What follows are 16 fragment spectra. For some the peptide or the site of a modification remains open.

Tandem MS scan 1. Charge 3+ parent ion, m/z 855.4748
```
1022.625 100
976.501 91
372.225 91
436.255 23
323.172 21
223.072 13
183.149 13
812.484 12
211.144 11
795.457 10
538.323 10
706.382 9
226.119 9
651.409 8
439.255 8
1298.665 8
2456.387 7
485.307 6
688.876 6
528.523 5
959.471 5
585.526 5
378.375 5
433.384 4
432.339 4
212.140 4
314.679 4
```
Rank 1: FIGLHFFNPPQLMPLVEVIPGAK
Estimated probability: 0.90
Close rivals: -
Error: +0.0 ppm; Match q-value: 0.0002; Measured neutral mass: 2563.403 Da
Peak annotations: 1022.625 (y10); 976.501 (b8); 372.225 (y4); 436.255 (int(PPQL)); 323.172 (int(PPQ)); 183.149 (int(PL-CO)); 812.484 (y8); 211.144 (int(PL)); 795.457 (y8-NH3); 538.323 (int(PLVEV)); 706.382 (b12^2); 226.119 (int(PQ)); 651.409 (int(PLVEVI)); 439.255 (int(PLVE)); 1298.665 (b11); 485.307 (y5); 959.471 (b8-NH3)

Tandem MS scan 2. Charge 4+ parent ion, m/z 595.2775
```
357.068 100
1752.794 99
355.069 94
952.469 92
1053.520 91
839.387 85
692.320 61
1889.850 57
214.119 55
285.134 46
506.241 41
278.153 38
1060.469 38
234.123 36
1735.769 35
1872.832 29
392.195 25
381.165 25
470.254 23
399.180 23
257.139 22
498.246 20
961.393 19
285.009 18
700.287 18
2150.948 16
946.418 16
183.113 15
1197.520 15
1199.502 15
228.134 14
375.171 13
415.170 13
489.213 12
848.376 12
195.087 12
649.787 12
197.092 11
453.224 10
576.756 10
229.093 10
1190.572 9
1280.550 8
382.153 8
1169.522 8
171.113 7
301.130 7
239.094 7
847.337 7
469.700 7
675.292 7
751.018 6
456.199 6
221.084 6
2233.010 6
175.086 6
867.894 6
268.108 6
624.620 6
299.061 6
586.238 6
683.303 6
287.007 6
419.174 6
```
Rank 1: GAVNFHGGGYNNHTLFWNNMK
Estimated probability: 0.99
Close rivals: -
Error: -0.1 ppm; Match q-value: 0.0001; Measured neutral mass: 2377.081 Da
Peak annotations: 1752.794 (y15); 952.469 (y7); 1053.520 (y8); 839.387 (y6); 692.320 (y5); 1889.850 (y16); 214.119 (int(VN)); 285.134 (int(FH)); 506.241 (y4); 278.153 (y2); 1735.769 (y15-NH3); 392.195 (y3); 399.180 (int(NFH)); 257.139 (int(FH-CO)); 498.246 (int(VNFH)); 2150.948 (y18); 228.134 (b3); 375.171 (y3-NH3); 415.170 (int(WNN)); 489.213 (y4-NH3); 195.087 (int(HG)); 229.093 (int(NN)); 1190.572 (y9); 171.113 (int(AV)); 301.130 (int(WN)); 675.292 (y5-NH3); 456.199 (int(NFHG)); 2233.010 (y19-NH3); 867.894 (y15-H2O^2)

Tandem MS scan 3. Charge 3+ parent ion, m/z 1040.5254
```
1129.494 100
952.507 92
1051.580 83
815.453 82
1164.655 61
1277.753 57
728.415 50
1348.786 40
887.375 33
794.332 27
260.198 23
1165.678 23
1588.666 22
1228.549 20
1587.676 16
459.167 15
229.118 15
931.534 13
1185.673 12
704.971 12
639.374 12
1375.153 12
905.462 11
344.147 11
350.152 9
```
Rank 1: AMFAHDDVLEVEDDLAAIIVHSPEEIIK
Estimated probability: 0.90
Close rivals: -
Error: +0.4 ppm; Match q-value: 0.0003; Measured neutral mass: 3118.554 Da
Peak annotations: 1129.494 (b10); 952.507 (y8); 1051.580 (y9); 815.453 (y7); 1164.655 (y10); 1277.753 (y11); 728.415 (y6); 1348.786 (y12); 887.375 (b8); 794.332 (b14^2); 260.198 (y2); 1588.666 (b14 13C); 1228.549 (b11); 1587.676 (b14); 229.118 (int(EV)); 639.374 (y11^2); 344.147 (int(VED)); 350.152 (b3)

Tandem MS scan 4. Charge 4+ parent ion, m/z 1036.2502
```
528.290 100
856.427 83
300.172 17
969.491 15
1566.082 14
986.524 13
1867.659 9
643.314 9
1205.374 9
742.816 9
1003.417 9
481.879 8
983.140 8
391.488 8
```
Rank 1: IWPGDLNSEIGQALLNC(cam)DEKGPAMMMVTTINVDPQAGR
Estimated probability: 0.60
Close rivals: another sequence or form (prob. 0.40)
Measured neutral mass: 4140.972 Da
Peak annotations: 528.290 (y5); 856.427 (y8); 300.172 (b2); 643.314 (y6)

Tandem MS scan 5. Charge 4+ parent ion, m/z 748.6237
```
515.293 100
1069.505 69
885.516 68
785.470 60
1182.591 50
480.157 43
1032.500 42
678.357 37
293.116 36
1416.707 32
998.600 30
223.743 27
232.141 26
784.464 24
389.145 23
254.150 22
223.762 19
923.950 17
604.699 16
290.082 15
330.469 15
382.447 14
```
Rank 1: QGDFKDEVILSAYETLINNYYPKDR
Estimated probability: 0.90
Close rivals: -
Error: -0.2 ppm; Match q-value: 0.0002; Measured neutral mass: 2990.466 Da
Peak annotations: 515.293 (y4); 1069.505 (y8); 1182.591 (y9); 1032.500 (b9); 678.357 (y5); 923.950 (y15^2)

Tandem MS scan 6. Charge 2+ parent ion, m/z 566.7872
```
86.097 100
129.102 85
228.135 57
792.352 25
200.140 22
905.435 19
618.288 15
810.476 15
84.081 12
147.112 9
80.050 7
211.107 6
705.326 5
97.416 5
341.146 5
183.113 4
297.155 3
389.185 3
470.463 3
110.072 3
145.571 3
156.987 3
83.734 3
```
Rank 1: INISSPDQMK
Estimated probability: 0.99
Close rivals: -
Error: +0.4 ppm; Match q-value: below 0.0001; Measured neutral mass: 1131.560 Da
Peak annotations: 86.097 (immonium L/I); 129.102 (y1-H2O); 228.135 (b2); 792.352 (y7); 200.140 (a2); 905.435 (y8); 618.288 (y5); 84.081 (immonium K-NH3); 147.112 (y1); 211.107 (b2-NH3); 705.326 (y6); 341.146 (int(PDQ)); 389.185 (y3-NH3)

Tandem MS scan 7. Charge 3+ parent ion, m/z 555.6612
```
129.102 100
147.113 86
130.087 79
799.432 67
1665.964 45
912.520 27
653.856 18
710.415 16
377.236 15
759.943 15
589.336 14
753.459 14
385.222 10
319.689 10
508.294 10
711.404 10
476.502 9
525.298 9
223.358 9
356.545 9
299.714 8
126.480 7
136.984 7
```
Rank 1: LDRLATEIHKELVK
Estimated probability: 0.99
Close rivals: -
Error: -0.2 ppm; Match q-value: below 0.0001; Measured neutral mass: 1663.962 Da
Peak annotations: 129.102 (y1-H2O); 147.113 (y1); 130.087 (y1-NH3); 799.432 (b7); 912.520 (b8); 653.856 (b11^2); 710.415 (b12^2); 377.236 (y6^2); 759.943 (b13^2); 589.336 (b10^2); 753.459 (y6); 385.222 (b3); 525.298 (b9^2)

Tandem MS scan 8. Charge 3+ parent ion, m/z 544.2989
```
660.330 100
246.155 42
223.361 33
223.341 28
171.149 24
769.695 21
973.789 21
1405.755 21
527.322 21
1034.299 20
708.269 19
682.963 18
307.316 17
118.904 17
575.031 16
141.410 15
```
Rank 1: VVSQLLSLMDGLEAR
Estimated probability: 0.60
Close rivals: another sequence or form (prob. 0.40)
Measured neutral mass: 1629.875 Da
Peak annotations: 660.330 (y6); 246.155 (y2); 171.149 (a2); 527.322 (b5)

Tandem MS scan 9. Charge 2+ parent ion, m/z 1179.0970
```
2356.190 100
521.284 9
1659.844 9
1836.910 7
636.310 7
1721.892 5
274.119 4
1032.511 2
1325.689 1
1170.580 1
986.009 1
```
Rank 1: SWIPVDLEATGRPALDDAAFGR
Estimated probability: 0.90
Close rivals: -
Error: -0.7 ppm; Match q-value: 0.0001; Measured neutral mass: 2356.179 Da
Peak annotations: 521.284 (y5); 1659.844 (y16); 1836.910 (b17); 636.310 (y6); 1721.892 (b16); 274.119 (b2); 1032.511 (y10); 1325.689 (b12); 1170.580 (p-NH3^2); 986.009 (y19^2)

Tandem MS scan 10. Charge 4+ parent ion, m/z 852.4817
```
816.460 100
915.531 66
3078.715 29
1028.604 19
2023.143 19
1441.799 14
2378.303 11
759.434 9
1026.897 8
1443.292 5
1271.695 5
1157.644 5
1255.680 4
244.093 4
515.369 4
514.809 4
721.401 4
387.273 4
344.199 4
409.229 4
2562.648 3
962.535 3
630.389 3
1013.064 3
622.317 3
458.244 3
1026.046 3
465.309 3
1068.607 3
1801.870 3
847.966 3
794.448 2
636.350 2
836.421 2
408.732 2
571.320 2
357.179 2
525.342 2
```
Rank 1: TVKPVFNLNDDIIRGVLAGINELVGEDKVLR
Estimated probability: 0.90
Close rivals: -
Error: -0.2 ppm; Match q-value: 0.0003; Measured neutral mass: 3405.898 Da
Peak annotations: 816.460 (y7); 915.531 (y8); 3078.715 (y28); 1028.604 (y9); 2023.143 (b19); 1441.799 (y13); 759.434 (y6); 1026.897 (y28^3); 1271.695 (y11); 1157.644 (y10); 244.093 (int(NE)); 515.369 (y4); 514.809 (y9^2); 721.401 (y13^2); 387.273 (y3); 344.199 (int(PVF)); 630.389 (y5); 622.317 (b11^2); 1068.607 (b20^2); 847.966 (p-H2O^4); 636.350 (y11^2); 408.732 (y7^2); 571.320 (int(PVFNL)); 357.179 (int(INE)); 525.342 (b5)

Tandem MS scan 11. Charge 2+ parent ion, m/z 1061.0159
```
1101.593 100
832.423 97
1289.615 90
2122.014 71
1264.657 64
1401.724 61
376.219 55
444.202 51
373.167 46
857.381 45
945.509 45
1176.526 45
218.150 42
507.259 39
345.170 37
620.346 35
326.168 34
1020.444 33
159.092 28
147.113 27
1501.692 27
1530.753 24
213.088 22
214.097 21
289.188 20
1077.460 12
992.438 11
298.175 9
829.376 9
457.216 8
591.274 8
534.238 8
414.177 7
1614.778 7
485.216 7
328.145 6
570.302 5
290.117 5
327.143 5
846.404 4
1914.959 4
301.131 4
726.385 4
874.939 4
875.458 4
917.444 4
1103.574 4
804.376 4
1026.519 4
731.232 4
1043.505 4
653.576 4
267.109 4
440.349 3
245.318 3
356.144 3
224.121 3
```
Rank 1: WWAFEHYGVLPDIMSAAK
Estimated probability: 0.99
Close rivals: -
Error: -0.8 ppm; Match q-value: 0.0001; Measured neutral mass: 2120.017 Da
Peak annotations: 1101.593 (y11); 832.423 (y8); 1289.615 (b10); 1264.657 (y12); 1401.724 (y13); 376.219 (y4); 444.202 (b3); 373.167 (b2); 857.381 (b6); 945.509 (y9); 1176.526 (b9); 218.150 (y2); 507.259 (y5); 345.170 (a2); 620.346 (y6); 1020.444 (b7); 159.092 (immonium W); 147.113 (y1); 1501.692 (b12); 1530.753 (y14); 213.088 (int(PD)); 289.188 (y3); 1077.460 (b8); 992.438 (a7); 829.376 (a6); 457.216 (int(PDIM)); 591.274 (b4); 534.238 (int(WAFE)); 414.177 (int(FEH)); 1614.778 (b13); 485.216 (int(AFEH)); 290.117 (int(MSA)); 301.131 (int(HY)); 874.939 (y16^2); 267.109 (int(EH))

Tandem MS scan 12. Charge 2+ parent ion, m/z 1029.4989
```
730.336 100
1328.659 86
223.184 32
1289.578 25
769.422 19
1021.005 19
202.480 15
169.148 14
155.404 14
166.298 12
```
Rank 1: IEDRTDPFEADHSSALVR
Estimated probability: 0.60
Close rivals: another sequence or form (prob. 0.40)
Measured neutral mass: 2056.983 Da
Peak annotations: 730.336 (b6); 1328.659 (y12); 1289.578 (b11); 769.422 (y7)

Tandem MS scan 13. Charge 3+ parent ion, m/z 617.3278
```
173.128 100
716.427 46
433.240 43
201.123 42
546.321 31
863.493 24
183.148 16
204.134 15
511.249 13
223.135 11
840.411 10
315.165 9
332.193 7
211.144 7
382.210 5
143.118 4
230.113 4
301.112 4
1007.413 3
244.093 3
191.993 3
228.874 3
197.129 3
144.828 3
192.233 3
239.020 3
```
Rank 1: SIEPLGNEFFGLITQGK
Estimated probability: 0.99
Close rivals: -
Error: -0.3 ppm; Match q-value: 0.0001; Measured neutral mass: 1848.962 Da
Peak annotations: 173.128 (a2); 716.427 (y7); 433.240 (y4); 201.123 (b2); 546.321 (y5); 863.493 (y8); 183.148 (int(PL-CO)); 204.134 (y2); 511.249 (int(PLGNE)); 840.411 (b8); 315.165 (y3-NH3); 332.193 (y3); 211.144 (int(PL)); 382.210 (int(PLGN)); 230.113 (int(TQ)); 301.112 (int(GNE)); 244.093 (int(NE))

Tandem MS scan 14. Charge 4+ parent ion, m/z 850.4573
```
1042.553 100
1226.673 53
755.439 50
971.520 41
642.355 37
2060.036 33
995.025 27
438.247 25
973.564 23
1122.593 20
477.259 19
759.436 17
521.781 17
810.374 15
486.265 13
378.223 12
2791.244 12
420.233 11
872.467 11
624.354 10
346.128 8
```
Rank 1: RELSVGISEAIALADETLSNNEITINQLKEK
Estimated probability: 0.90
Close rivals: -
Error: +1.8 ppm; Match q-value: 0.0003; Measured neutral mass: 3397.800 Da
Peak annotations: 1042.553 (b10); 1226.673 (b12); 755.439 (b7); 971.520 (b9); 642.355 (b6); 2060.036 (y18); 995.025 (y17^2); 973.564 (y8); 1122.593 (y20^2); 477.259 (b9-H2O^2); 759.436 (y6); 521.781 (b10^2); 486.265 (b4); 378.223 (b7^2); 624.354 (b6-H2O)

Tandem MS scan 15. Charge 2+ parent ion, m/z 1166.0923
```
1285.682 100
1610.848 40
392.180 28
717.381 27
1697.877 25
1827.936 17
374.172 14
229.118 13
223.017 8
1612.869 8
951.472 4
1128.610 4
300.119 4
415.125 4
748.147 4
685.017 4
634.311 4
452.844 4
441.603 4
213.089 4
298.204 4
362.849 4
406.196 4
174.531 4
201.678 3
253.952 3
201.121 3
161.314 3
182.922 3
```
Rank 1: EVYLESPDIPWTAIGGLDEVK
Estimated probability: 0.90
Close rivals: -
Error: +0.8 ppm; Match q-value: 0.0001; Measured neutral mass: 2330.170 Da
Peak annotations: 1285.682 (y12); 1610.848 (y15); 392.180 (b3); 717.381 (y7); 1697.877 (y16); 374.172 (b3-H2O); 229.118 (b2); 300.119 (int(SPD)); 634.311 (b5); 213.089 (int(PD)); 406.196 (int(YLE)); 201.121 (a2)

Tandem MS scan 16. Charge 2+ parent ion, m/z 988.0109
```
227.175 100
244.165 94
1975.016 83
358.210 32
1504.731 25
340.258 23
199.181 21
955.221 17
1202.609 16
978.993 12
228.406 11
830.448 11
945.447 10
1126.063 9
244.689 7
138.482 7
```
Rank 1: ILIMSNTEKDGQSSINPK
Estimated probability: 0.90
Close rivals: -
Error: -1.0 ppm; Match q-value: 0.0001; Measured neutral mass: 1974.007 Da
Peak annotations: 227.175 (b2); 244.165 (y2); 1975.016 (p); 358.210 (y3); 1504.731 (b14); 340.258 (b3); 199.181 (a2); 1202.609 (b11); 978.993 (p-H2O^2); 830.448 (y8)

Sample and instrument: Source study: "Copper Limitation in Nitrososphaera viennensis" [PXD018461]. The biological source of the sample is Nitrososphaera viennensis EN76. The digesting enzyme was trypsin. Measurements were performed with Q Exactive Plus as the instrument. Fragment m/z values are singly charged equivalents where a charge could be assigned, and as recorded otherwise.